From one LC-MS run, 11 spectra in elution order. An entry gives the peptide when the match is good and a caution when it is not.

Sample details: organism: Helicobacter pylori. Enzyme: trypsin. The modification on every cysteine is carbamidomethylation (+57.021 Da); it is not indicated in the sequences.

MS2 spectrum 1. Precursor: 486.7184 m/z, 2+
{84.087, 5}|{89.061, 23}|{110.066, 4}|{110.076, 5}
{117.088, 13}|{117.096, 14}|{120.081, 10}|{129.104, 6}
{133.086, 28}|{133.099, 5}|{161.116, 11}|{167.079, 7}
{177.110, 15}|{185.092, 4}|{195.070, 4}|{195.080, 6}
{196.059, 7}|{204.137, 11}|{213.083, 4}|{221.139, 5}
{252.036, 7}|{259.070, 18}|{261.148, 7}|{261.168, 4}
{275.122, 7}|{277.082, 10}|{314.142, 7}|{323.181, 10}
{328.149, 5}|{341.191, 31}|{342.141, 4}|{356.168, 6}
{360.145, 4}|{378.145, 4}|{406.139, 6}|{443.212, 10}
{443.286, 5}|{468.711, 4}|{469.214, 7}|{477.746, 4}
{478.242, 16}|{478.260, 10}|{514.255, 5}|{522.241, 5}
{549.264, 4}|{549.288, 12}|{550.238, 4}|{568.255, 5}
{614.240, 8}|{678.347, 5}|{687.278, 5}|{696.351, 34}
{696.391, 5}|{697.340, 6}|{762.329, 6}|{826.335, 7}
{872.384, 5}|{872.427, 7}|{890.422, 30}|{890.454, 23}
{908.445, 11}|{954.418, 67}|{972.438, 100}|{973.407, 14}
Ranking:
- EM[Oxidation]FAHHGK (99%)
Protein match: Urease subunit beta (ureB, P69996)
Observed mass: 971.422 Da
Order not shown by the fragments: E1-M2
Labelled peaks: 204.137 = y2, 341.191 = y3, 478.260 = y4, 549.288 = y5, 696.351 = y6, 277.082 = b2, 826.335 = b7, 129.104 = y1-18, 323.181 = y3-18, 259.070 = b2-18, 406.139 = b3-18, 614.240 = b5-18, 762.329 = b7-64, 972.438 = parent, 120.081 = imm. F

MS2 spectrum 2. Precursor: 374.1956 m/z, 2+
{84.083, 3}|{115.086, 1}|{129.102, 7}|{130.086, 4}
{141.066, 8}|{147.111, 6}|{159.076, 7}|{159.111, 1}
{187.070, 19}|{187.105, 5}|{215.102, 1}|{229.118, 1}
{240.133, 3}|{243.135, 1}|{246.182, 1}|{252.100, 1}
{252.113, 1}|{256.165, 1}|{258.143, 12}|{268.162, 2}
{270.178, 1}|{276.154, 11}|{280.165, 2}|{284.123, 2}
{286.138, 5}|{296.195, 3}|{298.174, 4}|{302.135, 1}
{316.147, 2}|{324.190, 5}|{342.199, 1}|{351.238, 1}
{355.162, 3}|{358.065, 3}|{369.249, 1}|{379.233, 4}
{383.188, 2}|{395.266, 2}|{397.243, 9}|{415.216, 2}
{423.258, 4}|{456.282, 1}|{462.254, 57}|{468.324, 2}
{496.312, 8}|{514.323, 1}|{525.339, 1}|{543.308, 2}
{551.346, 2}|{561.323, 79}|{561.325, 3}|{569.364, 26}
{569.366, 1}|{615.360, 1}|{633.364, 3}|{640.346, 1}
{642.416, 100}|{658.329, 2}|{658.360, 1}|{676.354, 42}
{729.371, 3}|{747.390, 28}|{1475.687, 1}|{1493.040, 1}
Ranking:
- ADVSVEK (99%)
Observed mass: 746.377 Da
Order not shown by the fragments: S4-V5
Labelled peaks: 147.111 = y1, 276.154 = y2, 462.254 = y4, 561.325 = y5, 676.354 = y6, 187.070 = b2, 286.138 = b3, 129.102 = y1-18, 130.086 = y1-17, 543.308 = y5-18, 658.329 = y6-18, 355.162 = b4-18, 159.076 = a2, 258.143 = a3, 747.390 = parent, 284.123 = int DVS-18, 302.135 = int DVS, 316.147 = int SVE, 415.216 = int VSVE

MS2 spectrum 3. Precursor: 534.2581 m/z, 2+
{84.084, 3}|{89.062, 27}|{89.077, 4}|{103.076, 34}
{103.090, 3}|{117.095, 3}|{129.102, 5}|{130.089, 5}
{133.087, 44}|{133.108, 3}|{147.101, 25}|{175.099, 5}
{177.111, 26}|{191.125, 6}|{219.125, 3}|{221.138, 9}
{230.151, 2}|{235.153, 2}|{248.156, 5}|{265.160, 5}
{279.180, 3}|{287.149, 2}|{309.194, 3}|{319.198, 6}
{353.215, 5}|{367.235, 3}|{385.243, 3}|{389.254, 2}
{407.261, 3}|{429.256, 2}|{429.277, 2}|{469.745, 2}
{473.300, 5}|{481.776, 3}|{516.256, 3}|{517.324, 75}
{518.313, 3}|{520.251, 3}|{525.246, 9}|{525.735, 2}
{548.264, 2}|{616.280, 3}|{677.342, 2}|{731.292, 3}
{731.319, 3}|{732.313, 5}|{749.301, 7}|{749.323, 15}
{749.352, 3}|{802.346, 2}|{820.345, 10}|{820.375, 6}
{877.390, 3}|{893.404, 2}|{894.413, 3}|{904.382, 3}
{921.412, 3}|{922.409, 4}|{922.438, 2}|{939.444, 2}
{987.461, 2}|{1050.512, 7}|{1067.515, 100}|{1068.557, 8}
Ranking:
- ESFRNDATK (90%)
Protein match: Trigger factor (tig, P56420)
Observed mass: 1066.502 Da
Order not shown by the fragments: S2-R4, N5-D6
Labelled peaks: 248.156 = y2, 319.198 = y3, 548.264 = y5, 469.745 = y8^2, 520.251 = b4, 749.323 = b6, 820.345 = b7, 921.412 = b8, 129.102 = y1-18, 130.089 = y1-17, 230.151 = y2-18, 616.280 = b5-18, 731.319 = b6-18, 802.346 = b7-18, 904.382 = b8-17, 525.246 = parent-18^2, 1067.515 = parent

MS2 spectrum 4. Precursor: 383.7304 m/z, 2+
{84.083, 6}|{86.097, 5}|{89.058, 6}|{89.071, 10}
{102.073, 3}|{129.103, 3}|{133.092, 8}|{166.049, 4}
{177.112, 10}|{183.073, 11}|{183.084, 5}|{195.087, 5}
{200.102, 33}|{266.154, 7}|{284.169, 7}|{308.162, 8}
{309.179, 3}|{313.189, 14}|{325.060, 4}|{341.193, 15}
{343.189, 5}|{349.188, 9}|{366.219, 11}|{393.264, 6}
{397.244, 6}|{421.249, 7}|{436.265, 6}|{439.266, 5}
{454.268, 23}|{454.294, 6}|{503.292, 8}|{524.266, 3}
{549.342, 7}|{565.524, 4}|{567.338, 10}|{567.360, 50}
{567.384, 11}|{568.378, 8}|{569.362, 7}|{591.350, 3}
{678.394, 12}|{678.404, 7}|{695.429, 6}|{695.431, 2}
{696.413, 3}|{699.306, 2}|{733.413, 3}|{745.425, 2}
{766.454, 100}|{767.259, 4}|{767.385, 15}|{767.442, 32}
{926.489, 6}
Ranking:
- AQILGHK (99%)
Observed mass: 765.446 Da
Order not shown by the fragments: H6-K7
Labelled peaks: 284.169 = y2, 341.193 = y3, 454.268 = y4, 567.360 = y5, 695.429 = y6, 200.102 = b2, 313.189 = b3, 129.103 = y1-18, 436.265 = y4-18, 678.394 = y6-17, 183.073 = b2-17, 766.454 = parent, 86.097 = imm. L/I

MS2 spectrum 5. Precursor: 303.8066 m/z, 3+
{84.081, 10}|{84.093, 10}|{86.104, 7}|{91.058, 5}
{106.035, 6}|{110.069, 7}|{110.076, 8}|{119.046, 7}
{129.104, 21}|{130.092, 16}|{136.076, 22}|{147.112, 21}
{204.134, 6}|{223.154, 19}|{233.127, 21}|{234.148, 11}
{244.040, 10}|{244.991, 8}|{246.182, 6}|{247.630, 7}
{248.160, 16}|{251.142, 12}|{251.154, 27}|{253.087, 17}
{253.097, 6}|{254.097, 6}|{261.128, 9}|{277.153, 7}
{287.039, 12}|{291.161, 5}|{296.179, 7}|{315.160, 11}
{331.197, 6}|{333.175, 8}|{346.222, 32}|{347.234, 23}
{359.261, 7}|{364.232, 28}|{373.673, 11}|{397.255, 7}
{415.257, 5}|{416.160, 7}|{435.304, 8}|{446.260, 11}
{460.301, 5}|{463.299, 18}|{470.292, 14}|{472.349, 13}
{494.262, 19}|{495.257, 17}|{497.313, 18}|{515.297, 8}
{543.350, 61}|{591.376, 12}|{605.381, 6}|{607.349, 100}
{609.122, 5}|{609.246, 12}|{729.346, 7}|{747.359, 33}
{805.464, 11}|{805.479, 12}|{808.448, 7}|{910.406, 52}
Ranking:
- YDHPYSK (85%)
- other (15%)
Protein match: NADH-quinone oxidoreductase subunit N (nuoN, A0AAE7TRH1)
Observed mass: 908.398 Da
Order not shown by the fragments: D2-H3, P4-Y5
Labelled peaks: 147.112 = y1, 234.148 = y2, 494.262 = y4, 247.630 = y4^2, 373.673 = y6^2, 416.160 = b3, 129.104 = y1-18, 84.081 = imm. K-17, 110.069 = imm. H, 136.076 = imm. Y

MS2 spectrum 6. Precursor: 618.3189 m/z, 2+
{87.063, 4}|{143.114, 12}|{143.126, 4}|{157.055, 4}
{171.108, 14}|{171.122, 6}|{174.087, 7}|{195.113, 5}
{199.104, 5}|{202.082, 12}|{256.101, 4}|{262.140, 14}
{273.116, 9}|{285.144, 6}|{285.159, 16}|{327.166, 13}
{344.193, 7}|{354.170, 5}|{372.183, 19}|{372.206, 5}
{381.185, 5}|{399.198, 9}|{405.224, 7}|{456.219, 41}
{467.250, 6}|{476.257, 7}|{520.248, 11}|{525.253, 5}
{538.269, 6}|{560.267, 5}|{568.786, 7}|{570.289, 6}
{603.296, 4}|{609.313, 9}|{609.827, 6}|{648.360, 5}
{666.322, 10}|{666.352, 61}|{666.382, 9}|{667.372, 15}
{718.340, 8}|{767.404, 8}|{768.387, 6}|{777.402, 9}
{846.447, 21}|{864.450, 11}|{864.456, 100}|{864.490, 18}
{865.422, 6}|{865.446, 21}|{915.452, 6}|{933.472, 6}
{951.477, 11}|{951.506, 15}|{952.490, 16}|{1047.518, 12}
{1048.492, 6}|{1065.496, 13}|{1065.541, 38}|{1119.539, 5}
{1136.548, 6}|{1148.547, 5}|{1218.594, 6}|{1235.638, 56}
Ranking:
- VANSPTPIGHDK (99%)
Observed mass: 1234.623 Da
Order not shown by the fragments: P7-I8, D11-K12
Labelled peaks: 262.140 = y2, 399.198 = y3, 456.219 = y4, 666.352 = y6, 767.404 = y7, 864.456 = y8, 951.477 = y9, 476.257 = y9^2, 1065.541 = y10, 1136.548 = y11, 568.786 = y11^2, 285.159 = b3, 372.183 = b4, 570.289 = b6, 381.185 = y3-18, 846.447 = y8-18, 933.472 = y9-18, 467.250 = y9-18^2, 1047.518 = y10-18, 1048.492 = y10-17, 1119.539 = y11-17, 560.267 = y11-17^2, 344.193 = a4, 609.313 = parent-18^2, 1235.638 = parent, 174.087 = int NS-28, 202.082 = int NS, 405.224 = int PIGH, 520.248 = int PIGHD

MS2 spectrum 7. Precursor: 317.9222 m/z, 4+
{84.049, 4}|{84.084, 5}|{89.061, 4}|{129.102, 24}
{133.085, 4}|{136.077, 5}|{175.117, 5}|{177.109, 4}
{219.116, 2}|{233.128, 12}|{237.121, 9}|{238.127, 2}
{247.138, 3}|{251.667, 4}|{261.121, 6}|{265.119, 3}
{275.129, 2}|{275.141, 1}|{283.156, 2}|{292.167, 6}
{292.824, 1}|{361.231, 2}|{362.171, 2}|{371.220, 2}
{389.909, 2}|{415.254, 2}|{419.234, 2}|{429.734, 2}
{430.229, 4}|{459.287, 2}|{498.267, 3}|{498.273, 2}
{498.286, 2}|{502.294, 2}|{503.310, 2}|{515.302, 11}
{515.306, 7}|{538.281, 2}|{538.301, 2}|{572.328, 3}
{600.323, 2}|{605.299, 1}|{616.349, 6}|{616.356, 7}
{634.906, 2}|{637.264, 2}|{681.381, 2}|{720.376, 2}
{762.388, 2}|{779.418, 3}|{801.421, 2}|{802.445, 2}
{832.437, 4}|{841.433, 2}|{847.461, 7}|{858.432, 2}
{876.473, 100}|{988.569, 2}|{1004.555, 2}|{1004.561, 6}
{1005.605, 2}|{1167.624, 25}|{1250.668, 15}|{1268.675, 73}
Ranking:
- TYKPYTPSRR (99%)
Protein match: Large ribosomal subunit protein uL2 (rplB, P56030)
Observed mass: 1267.660 Da
Order not shown by the fragments: P7-R9
Labelled peaks: 175.117 = y1, 515.306 = y4, 616.356 = y5, 779.418 = y6, 876.473 = y7, 292.824 = y7^3, 1004.561 = y8, 1167.624 = y9, 265.119 = b2, 498.273 = y4-17, 762.388 = y6-17, 429.734 = y7-18^2, 430.229 = y7-17^2, 237.121 = a2, 1268.675 = parent, 233.128 = int PY-28, 261.121 = int PY, 292.167 = int YK, 362.171 = int PYT, 136.077 = imm. Y

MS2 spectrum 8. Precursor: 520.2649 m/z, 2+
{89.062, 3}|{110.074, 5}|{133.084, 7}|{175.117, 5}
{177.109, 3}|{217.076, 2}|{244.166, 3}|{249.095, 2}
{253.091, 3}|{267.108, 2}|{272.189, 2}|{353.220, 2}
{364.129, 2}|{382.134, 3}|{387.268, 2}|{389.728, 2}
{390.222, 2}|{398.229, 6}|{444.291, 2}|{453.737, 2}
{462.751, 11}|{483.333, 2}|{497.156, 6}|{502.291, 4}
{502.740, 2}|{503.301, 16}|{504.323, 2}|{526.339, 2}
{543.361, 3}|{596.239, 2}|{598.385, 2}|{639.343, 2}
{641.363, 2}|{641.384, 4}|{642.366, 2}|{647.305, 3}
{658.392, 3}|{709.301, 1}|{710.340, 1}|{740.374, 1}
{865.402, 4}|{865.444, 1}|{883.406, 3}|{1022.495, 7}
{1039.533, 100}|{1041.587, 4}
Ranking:
- DEHDVLRR (99%)
Observed mass: 1038.515 Da
Order not shown by the fragments: none
Labelled peaks: 175.117 = y1, 543.361 = y4, 272.189 = y4^2, 658.392 = y5, 398.229 = y6^2, 462.751 = y7^2, 382.134 = b3, 497.156 = b4, 596.239 = b5, 709.301 = b6, 865.402 = b7, 526.339 = y4-17, 641.363 = y5-17, 453.737 = y7-18^2, 364.129 = b3-18, 217.076 = a2, 110.074 = imm. H

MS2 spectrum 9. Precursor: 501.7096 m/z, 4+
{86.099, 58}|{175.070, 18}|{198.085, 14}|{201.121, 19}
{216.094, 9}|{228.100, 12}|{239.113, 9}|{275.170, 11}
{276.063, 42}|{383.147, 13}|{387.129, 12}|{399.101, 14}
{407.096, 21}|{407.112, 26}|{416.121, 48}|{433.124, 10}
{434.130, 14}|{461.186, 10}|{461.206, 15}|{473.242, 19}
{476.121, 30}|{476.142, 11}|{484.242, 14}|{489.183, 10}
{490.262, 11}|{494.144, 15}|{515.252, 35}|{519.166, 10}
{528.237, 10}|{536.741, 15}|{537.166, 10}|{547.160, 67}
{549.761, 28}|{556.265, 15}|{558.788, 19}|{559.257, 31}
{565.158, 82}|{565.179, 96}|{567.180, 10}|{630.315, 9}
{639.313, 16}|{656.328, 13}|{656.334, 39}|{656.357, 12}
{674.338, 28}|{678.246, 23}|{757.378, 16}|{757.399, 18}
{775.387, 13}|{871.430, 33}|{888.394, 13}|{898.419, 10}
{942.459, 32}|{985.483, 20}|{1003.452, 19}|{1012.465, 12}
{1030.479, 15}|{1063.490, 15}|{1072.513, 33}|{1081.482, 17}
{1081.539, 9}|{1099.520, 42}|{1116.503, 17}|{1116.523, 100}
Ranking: not identified
Observed mass: 2002.809 Da

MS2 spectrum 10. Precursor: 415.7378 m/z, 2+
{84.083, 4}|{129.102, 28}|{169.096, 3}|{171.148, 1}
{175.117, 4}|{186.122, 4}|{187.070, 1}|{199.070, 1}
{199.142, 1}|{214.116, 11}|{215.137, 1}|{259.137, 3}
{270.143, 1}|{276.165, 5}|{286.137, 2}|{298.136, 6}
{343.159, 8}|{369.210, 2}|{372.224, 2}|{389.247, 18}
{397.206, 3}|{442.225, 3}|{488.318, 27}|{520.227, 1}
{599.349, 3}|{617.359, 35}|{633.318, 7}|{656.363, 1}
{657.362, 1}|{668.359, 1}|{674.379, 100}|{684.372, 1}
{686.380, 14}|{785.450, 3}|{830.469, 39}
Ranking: no peptide assigned
Observed mass: 829.461 Da

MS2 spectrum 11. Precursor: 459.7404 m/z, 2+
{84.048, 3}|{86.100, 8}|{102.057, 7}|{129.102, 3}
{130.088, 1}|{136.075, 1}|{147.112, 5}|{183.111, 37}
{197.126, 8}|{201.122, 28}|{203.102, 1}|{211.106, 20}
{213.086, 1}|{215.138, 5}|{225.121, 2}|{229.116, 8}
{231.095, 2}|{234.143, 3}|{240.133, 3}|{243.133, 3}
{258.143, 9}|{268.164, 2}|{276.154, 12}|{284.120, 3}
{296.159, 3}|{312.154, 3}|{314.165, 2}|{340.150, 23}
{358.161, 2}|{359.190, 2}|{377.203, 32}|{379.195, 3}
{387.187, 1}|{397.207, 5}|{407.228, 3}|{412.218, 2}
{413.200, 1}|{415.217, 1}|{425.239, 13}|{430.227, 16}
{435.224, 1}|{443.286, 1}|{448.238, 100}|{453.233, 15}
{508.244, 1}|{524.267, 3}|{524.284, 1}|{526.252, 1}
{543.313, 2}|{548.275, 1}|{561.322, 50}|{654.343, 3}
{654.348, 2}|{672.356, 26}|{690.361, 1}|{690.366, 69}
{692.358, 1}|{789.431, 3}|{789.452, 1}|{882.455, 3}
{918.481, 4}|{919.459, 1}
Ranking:
- EVEIATEK (99%)
Observed mass: 917.466 Da
Order not shown by the fragments: none
Labelled peaks: 147.112 = y1, 276.154 = y2, 377.203 = y3, 448.238 = y4, 561.322 = y5, 690.366 = y6, 789.431 = y7, 229.116 = b2, 358.161 = b3, 129.102 = y1-18, 130.088 = y1-17, 258.143 = y2-18, 359.190 = y3-18, 430.227 = y4-18, 543.313 = y5-18, 672.356 = y6-18, 211.106 = b2-18, 340.150 = b3-18, 453.233 = b4-18, 524.267 = b5-18, 102.057 = a1, 201.122 = a2, 203.102 = int TE-28, 213.086 = int TE-18, 215.138 = int EI-28, 225.121 = int EI-18, 231.095 = int TE, 243.133 = int EI, 415.217 = int EIAT